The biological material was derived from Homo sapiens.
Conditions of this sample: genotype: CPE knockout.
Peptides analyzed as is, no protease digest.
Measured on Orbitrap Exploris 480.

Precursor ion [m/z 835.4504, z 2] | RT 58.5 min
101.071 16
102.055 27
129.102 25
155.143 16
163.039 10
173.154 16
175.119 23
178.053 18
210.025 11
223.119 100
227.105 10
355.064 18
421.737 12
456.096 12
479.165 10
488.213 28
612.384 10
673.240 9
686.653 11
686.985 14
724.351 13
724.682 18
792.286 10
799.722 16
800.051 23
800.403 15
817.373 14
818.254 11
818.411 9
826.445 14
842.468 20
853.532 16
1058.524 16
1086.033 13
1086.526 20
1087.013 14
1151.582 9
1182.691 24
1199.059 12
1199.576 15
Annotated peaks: 101.071 is imm. Q, 102.055 is imm. E, 175.119 is y1, 488.213 is b4, 612.384 is y5, 817.373 is b7, 826.445 is p-H2O++, 853.532 is y8, 1058.524 is b10, 1182.691 is y11
Potential peptides: {"SREDSLEAGLPLQVR": "90%"}
PTMs: none; Chemical formula: C70H120N22O25; Calculated mass: 1668.8795 Da; Intensity explained: 27%; Bond coverage: 4 of 14; Taxon: Homo sapiens; Neutral mass: 1668.886 Da; Order not fixed by the main ion series: S1-D4, S5-E7, A8-L10, P11-V14